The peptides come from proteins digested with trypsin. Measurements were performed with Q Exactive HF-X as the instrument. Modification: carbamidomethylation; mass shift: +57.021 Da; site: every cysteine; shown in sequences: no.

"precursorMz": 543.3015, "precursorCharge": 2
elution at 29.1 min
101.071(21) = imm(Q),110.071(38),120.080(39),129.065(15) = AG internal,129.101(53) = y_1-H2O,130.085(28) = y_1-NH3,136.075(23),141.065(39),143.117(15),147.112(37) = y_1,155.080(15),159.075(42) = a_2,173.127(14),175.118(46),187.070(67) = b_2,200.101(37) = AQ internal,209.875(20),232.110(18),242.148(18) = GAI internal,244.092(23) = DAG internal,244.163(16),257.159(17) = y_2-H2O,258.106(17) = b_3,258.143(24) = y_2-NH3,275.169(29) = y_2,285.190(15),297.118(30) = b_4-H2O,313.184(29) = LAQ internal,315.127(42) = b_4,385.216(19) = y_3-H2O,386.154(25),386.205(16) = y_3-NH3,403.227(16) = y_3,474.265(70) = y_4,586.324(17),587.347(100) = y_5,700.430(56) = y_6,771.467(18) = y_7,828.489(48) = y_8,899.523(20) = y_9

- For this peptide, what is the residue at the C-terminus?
  Lysine [K].

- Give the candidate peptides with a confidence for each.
  ADAGAILAQQK - very strong

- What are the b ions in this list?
  b2, b3 and b4.